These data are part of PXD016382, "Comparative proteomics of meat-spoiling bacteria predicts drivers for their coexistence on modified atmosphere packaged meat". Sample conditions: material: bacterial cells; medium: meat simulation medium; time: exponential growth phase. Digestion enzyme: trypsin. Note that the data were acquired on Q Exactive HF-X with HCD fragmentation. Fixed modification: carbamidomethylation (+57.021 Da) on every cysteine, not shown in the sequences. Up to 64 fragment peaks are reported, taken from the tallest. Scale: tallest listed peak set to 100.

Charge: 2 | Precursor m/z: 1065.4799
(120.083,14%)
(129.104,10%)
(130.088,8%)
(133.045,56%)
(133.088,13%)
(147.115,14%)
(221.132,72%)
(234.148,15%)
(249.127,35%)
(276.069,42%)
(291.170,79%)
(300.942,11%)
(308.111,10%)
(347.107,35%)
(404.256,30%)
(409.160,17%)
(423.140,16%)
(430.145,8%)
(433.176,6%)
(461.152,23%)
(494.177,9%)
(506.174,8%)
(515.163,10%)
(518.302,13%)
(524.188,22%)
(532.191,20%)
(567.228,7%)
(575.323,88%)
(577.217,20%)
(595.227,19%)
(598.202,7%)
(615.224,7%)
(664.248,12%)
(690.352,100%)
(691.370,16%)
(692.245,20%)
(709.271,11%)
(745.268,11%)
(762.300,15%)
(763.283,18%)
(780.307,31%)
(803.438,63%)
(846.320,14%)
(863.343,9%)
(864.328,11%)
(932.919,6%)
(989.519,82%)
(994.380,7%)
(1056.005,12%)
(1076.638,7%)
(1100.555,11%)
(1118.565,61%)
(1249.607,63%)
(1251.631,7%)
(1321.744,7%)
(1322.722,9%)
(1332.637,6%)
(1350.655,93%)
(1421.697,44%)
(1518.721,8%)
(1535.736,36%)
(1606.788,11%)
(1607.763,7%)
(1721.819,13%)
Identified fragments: 120.08 is imm F; 129.10 is y1-18; 130.09 is y1-17; 133.05 is imm C(cam); 147.12 is y1; 221.13 is a2; 234.15 is y2; 249.13 is b2; 276.07 is internal CD; 291.17 is y3; 308.11 is internal FC; 347.11 is internal CDA; 404.26 is y4; 409.16 is b3; 423.14 is internal FCD; 461.15 is internal CDAN; 494.18 is internal FCDA; 506.17 is b4-18; 518.30 is y5; 524.19 is b4; 567.23 is a5; 575.32 is y6; 577.22 is b5-18; 595.23 is b5; 690.35 is y7; 692.25 is b6-17; 709.27 is b6; 762.30 is b7-18; 763.28 is b7-17; 780.31 is b7; 803.44 is y8; 863.34 is b8-18; 864.33 is b8-17; 989.52 is y9; 1100.56 is y10-18; 1118.57 is y10; 1249.61 is y11; 1332.64 is y12-18; 1350.66 is y12; 1421.70 is y13; 1518.72 is y14-17; 1535.74 is y14; 1606.79 is y15; 1721.82 is y16
Plausible peptides:
- TFCDANATMEWIDGNIGSK, probability 99%
PTMs: only the fixed ones
Formula: C90H136N24O32S2
Calculated mass: 2128.9194 Da
Precursor mass error: +12.1 ppm
Explained intensity: 87%
From protein: Fe-S cluster assembly protein SufB (sufB, A0A1D2KL64)
Position in protein: 276-294
Protein's organism: Brochothrix thermosphacta
Precursor neutral mass: 2128.945 Da